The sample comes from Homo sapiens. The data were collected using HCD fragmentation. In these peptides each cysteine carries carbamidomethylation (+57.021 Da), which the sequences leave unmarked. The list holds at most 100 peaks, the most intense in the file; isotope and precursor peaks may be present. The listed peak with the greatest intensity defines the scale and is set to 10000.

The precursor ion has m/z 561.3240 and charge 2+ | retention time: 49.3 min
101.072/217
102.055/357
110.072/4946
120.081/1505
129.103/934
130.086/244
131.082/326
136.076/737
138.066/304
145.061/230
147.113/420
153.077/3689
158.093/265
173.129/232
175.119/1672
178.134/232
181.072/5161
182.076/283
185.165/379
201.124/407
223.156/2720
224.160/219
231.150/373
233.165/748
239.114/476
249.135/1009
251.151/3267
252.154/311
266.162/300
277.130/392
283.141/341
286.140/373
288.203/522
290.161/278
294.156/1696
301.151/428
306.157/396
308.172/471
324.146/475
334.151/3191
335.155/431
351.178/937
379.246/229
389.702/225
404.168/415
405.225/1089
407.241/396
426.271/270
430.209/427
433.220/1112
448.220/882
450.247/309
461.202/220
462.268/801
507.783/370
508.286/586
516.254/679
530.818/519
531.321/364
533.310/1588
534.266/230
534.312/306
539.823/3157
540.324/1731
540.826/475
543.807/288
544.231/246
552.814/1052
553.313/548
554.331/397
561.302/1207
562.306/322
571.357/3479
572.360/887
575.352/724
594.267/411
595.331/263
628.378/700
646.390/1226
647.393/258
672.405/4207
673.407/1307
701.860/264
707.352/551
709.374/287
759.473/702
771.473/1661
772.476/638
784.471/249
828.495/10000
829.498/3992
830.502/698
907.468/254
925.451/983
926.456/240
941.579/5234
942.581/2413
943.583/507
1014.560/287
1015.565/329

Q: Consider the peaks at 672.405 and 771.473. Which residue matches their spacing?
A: Peak-to-peak difference 99.068; matches valine (V), residue mass 99.068.

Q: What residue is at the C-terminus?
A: R, arginine.

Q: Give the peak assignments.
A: y1 = 175.119, y2 = 288.203, y5 = 571.357, y6 = 672.405, y7 = 771.473, y8 = 828.495, y9 = 941.579, b1 = 181.072, b2 = 294.156, b3 = 351.178, b4 = 450.247, y1-NH3 = 158.093, y5-NH3 = 554.331, a1 = 153.077, a2 = 266.162, parent-NH3²⁺ = 552.814, int VT-CO = 173.129, int VT = 201.124, int TPS = 286.140, imm. H = 110.072, b1 isotope = 182.076, parent-NH3²⁺ isotope = 553.313, y5 isotope = 572.360, y6 isotope = 673.407, y7 isotope = 772.476, y8 isotope = 829.498, y8 2nd isotope = 830.502, y9 isotope = 942.581, y9 2nd isotope = 943.583

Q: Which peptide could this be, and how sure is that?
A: [+43.0058]-HLGVTPSVIR (99%)

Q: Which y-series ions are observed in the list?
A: y1, y2, y5, y6, y7, y8 and y9.

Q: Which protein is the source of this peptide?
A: Tripeptidyl-peptidase 1 (TPP1, O14773), residues 197 to 206.